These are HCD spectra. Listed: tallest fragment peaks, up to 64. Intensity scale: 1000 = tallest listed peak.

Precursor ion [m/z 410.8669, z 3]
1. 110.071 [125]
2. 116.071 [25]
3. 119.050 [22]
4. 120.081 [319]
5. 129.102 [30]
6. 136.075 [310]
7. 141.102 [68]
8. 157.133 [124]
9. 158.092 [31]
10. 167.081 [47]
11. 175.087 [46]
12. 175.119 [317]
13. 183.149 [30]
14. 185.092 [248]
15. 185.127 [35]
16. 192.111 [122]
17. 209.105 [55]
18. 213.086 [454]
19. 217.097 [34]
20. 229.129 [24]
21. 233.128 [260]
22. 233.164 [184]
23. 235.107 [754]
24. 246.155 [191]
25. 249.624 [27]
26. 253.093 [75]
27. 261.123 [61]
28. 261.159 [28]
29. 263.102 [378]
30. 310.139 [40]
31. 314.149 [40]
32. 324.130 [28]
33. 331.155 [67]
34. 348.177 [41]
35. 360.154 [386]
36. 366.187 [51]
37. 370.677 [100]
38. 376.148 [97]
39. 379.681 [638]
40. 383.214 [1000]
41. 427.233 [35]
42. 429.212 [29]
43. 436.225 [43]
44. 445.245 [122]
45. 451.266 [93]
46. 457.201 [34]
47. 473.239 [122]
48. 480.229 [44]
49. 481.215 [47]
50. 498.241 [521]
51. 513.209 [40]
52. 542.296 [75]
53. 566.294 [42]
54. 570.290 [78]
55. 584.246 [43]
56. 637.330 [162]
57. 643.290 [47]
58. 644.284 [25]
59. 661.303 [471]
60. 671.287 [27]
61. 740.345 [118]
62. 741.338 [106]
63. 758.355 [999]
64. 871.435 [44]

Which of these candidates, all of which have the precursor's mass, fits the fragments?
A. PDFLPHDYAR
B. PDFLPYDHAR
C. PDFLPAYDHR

It's B: PDFLPYDHAR.

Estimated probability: 0.99
Peak annotations: 175.12 is y1 | 246.16 is y2 | 383.21 is y3 | 192.11 is y3++ | 498.24 is y4 | 249.62 is y4++ | 661.30 is y5 | 331.16 is y5++ | 758.36 is y6 | 379.68 is y6++ | 871.44 is y7 | 436.23 is y7++ | 213.09 is b2 | 360.15 is b3 | 473.24 is b4 | 570.29 is b5 | 158.09 is y1-NH3 | 229.13 is y2-NH3 | 366.19 is y3-NH3 | 480.23 is y4-H2O | 481.22 is y4-NH3 | 643.29 is y5-H2O | 740.35 is y6-H2O | 370.68 is y6-H2O++ | 185.09 is a2 | 445.25 is a4 | 542.30 is a5 | 209.11 is internal HA | 233.13 is internal PY-CO | 233.16 is internal FL-CO | 235.11 is internal DF-CO | 253.09 is internal DH | 261.12 is internal PY | 261.16 is internal FL | 263.10 is internal DF | 324.13 is internal DHA | 376.15 is internal PYD | 513.21 is internal PYDH | 584.25 is internal PYDHA | 110.07 is Imm-H | 120.08 is Imm-F | 136.08 is Imm-Y